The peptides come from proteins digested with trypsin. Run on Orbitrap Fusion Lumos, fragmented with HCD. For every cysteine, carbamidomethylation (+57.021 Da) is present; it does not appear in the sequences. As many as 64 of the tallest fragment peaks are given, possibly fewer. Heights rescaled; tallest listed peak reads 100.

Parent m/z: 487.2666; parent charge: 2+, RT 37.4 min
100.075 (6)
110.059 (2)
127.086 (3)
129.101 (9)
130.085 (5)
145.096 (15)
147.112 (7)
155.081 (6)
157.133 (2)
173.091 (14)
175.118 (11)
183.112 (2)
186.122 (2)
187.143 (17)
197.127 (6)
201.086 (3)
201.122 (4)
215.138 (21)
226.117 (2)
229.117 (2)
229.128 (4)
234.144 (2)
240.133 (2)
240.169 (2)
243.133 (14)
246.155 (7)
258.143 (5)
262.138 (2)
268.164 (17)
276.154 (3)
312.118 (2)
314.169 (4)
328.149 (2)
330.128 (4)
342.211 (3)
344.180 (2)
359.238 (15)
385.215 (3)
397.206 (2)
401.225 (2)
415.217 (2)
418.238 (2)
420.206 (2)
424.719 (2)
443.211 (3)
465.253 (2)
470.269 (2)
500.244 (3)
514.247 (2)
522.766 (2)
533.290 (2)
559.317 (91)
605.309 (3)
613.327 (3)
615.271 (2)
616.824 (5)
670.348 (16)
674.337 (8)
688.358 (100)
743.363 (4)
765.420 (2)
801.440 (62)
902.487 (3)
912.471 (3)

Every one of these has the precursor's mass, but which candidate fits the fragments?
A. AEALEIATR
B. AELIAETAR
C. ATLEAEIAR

C fits best. Number of matched b and y ions: 5 for A, 5 for B and 10 for C.

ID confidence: confident
Peak identities:
145.096: a2+
155.081: b2-H2O+
173.091: b2+
175.118: y1+
187.143: int(TL-CO)
197.127: int(TL-H2O)
201.086: int(EA)
215.138: int(TL)
229.128: y2-NH3+
243.133: int(LE)
246.155: y2+
268.164: b3-H2O+
312.118: int(EAE-H2O)
314.169: int(LEA)
330.128: int(EAE)
342.211: y3-NH3+
344.180: int(TLE)
359.238: y3+
397.206: b4-H2O+
401.225: y7++
415.217: b4+
443.211: int(LEAE)
470.269: y4-H2O+
559.317: y5+
670.348: y6-H2O+
688.358: y6+
801.440: y7+
902.487: y8+